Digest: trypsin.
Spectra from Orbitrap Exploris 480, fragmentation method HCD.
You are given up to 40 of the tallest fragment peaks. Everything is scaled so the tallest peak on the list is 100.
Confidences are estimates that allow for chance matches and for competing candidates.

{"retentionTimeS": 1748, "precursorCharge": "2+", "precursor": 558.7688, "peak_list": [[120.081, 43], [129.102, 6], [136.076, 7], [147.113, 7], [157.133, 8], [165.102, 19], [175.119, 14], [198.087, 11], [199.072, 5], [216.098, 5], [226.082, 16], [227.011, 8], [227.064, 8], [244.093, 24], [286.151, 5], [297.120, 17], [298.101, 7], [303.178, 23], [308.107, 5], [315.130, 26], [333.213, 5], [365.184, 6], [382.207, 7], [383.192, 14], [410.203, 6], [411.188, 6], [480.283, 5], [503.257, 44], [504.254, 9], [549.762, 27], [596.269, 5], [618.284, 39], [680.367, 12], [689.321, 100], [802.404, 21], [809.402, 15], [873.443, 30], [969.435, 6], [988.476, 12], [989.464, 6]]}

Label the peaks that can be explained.
y1 +R 175.12, y2 +Q 303.18, y4 +AE 503.26, y5 +D 618.28, y6 +A 689.32, y7 +I 802.40, y8 +A 873.44, y9 +D 988.48, b2 +QD 244.09, b3 +A 315.13, y2-NH3 286.15, b2-H2O 226.08, b2-NH3 227.06, b3-H2O 297.12, b3-NH3 298.10, b4-H2O 410.20, b4-NH3 411.19, b6-H2O 596.27, a2 216.10, prec-H2O++ 549.76

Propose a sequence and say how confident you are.
1. QDAIADAEQR: secure

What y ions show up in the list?
y1, y2, y4, y5, y6, y7, y8 and y9.

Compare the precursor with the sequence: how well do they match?
The computed m/z is 558.7676; the error is therefore +2.1 ppm.

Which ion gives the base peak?
Assignment for m/z 689.321: y6, i.e. the last 6 residues (ADAEQR), charge 1+.

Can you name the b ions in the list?
b2 and b3.